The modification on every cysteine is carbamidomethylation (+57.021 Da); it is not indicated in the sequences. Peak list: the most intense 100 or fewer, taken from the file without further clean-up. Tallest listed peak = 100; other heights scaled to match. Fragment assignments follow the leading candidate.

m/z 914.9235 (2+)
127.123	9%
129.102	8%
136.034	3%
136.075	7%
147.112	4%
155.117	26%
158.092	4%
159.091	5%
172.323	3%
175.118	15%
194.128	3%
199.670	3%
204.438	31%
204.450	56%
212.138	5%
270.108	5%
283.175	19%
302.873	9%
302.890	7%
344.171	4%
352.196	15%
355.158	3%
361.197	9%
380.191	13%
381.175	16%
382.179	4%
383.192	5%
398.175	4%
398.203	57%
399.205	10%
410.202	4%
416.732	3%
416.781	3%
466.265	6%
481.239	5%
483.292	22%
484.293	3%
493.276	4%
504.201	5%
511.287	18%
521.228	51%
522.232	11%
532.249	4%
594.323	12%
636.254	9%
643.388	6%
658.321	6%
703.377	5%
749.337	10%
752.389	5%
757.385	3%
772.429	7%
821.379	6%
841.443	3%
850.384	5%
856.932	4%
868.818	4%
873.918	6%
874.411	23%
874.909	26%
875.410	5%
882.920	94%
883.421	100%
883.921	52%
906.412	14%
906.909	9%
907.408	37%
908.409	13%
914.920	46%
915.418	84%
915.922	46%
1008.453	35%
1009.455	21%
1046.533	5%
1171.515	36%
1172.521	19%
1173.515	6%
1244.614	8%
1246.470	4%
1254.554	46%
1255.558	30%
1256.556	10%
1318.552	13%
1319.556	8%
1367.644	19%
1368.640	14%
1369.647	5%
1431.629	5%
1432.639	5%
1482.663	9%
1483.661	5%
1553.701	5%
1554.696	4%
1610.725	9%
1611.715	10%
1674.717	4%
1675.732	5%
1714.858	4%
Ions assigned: 136.08 -> Y immonium; 158.09 -> y1-NH3; 159.09 -> W immonium; 175.12 -> y1; 344.17 -> y2-NH3; 361.20 -> y2; 504.20 -> y3-NH3; 521.23 -> y3; 522.23 -> y3 M+1; 636.25 -> y4; 658.32 -> b6; 749.34 -> y5; 821.38 -> b7; 850.38 -> y6; 906.41 -> precursor-NH3 2+; 906.91 -> precursor-NH3 2+ M+1; 907.41 -> y7; 908.41 -> y7 M+1; 914.92 -> precursor 2+; 915.42 -> precursor 2+ M+1; 915.92 -> precursor 2+ M+2; 1008.45 -> y8; 1009.46 -> y8 M+1; 1171.52 -> y9; 1172.52 -> y9 M+1; 1173.52 -> y9 M+2
Rank 1: [Acetyl]-KGADIMYTGTLDCWR
Confidence: 75%
Could also be: K[Acetyl]GADIMYTGTLDCWR (20%)
These differ only in where the modification sits.
From protein: ADP/ATP translocase 1 (Slc25a4, P48962); Precursor neutral mass: 1827.832 Da

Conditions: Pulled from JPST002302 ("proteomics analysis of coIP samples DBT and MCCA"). The specimen is from Mus musculus. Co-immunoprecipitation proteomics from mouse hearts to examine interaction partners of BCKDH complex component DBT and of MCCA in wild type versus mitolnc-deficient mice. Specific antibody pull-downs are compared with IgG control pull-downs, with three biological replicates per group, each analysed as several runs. Experimental condition: genotype: wild type; treatment: anti-MCCA antibody pull-down. Proteolysis was carried out with trypsin. Data were collected with HCD fragmentation on Q Exactive.